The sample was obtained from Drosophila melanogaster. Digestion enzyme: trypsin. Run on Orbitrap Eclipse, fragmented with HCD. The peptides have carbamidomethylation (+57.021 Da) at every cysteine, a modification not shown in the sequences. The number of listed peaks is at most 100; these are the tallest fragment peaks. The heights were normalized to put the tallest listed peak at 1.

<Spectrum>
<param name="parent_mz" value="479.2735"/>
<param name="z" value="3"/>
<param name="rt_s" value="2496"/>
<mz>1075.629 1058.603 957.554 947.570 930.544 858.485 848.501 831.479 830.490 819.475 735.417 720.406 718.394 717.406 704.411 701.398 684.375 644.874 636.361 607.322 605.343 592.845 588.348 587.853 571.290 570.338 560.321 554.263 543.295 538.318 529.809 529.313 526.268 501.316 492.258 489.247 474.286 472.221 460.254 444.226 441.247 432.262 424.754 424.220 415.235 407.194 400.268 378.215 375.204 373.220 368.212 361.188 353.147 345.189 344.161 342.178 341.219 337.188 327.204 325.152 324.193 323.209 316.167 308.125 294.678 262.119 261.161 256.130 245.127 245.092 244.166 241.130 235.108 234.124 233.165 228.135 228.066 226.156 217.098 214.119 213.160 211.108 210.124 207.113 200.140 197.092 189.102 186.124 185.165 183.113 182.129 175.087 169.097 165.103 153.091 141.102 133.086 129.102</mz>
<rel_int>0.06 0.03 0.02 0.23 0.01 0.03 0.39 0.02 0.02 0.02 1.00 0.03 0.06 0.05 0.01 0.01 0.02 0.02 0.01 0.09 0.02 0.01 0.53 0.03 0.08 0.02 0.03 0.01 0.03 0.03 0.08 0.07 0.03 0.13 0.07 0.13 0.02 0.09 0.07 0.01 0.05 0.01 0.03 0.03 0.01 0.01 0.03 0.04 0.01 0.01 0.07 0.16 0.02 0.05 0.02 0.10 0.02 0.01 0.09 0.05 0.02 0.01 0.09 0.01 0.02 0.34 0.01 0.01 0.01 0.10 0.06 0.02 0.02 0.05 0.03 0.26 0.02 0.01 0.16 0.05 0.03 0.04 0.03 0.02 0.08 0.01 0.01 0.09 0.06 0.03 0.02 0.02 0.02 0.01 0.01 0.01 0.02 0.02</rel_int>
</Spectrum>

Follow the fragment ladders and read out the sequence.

In neutral form, the 3+ precursor at m/z 479.2735 has a mass of 1434.799 Da.

Reading from the C-terminal end, the y series starts at water plus a proton (19.018):
y2 244.166: +225.148 = perhaps K + P (order unknown)
y3 400.268: +156.102 = R
y4 501.316: +101.048 = T
y5 588.348: +87.032 = S
y6 735.417: +147.069 = F
y7 848.501: +113.084 = L/I
y8 947.570: +99.069 = V
y9 1075.629: +128.059 = Q
Step from the last y ion to MH+: 360.18 = an open gap

The b ladder begins at 1.007 (a proton) and is read from the N-terminus:
b2 262.119: +261.112 = perhaps F + N (order unknown)
b3 361.188: +99.069 = V
b4 489.247: +128.059 = Q
b6 701.398: +212.151 = perhaps L/I + V (order unknown)

So far the sequence reads <gap 261.112>VQVLFSTR<gap 225.148>, with masses in place of the unread parts. L is written for L/I.

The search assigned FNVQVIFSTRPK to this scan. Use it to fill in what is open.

261.112 = FN (calculated 261.111)
225.148 = PK (calculated 225.148)
Total: 1434.798 Da calculated, 1434.799 Da from the precursor.

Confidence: very strong, 99%
Ion assignments: 244.166 -> y2, 400.268 -> y3, 501.316 -> y4, 588.348 -> y5, 294.678 -> y5++, 735.417 -> y6, 368.212 -> y6++, 848.501 -> y7, 424.754 -> y7++, 947.570 -> y8, 474.286 -> y8++, 1075.629 -> y9, 538.318 -> y9++, 587.853 -> y10++, 644.874 -> y11++, 262.119 -> b2, 361.188 -> b3, 489.247 -> b4, 701.398 -> b6, 129.102 -> y1-H2O, 226.156 -> y2-H2O, 570.338 -> y5-H2O, 717.406 -> y6-H2O, 718.394 -> y6-NH3, 830.490 -> y7-H2O, 831.479 -> y7-NH3, 930.544 -> y8-NH3, 1058.603 -> y9-NH3, 529.313 -> y9-H2O++, 529.809 -> y9-NH3++, 245.092 -> b2-NH3, 344.161 -> b3-NH3, 472.221 -> b4-NH3, 571.290 -> b5-NH3, 684.375 -> b6-NH3, 234.124 -> a2, 185.165 -> int(VI-CO), 186.124 -> int(NV-CO), 200.140 -> int(VQ-CO), 207.113 -> int(FS-CO), 213.160 -> int(VI), 214.119 -> int(NV), 217.098 -> int(FS-H2O), 228.135 -> int(VQ), 233.165 -> int(IF-CO), 235.108 -> int(FS), 261.161 -> int(IF), 327.204 -> int(VQV), 341.219 -> int(QVI), 342.178 -> int(NVQ), 345.189 -> int(STR), 441.247 -> int(NVQV), 492.258 -> int(FSTR)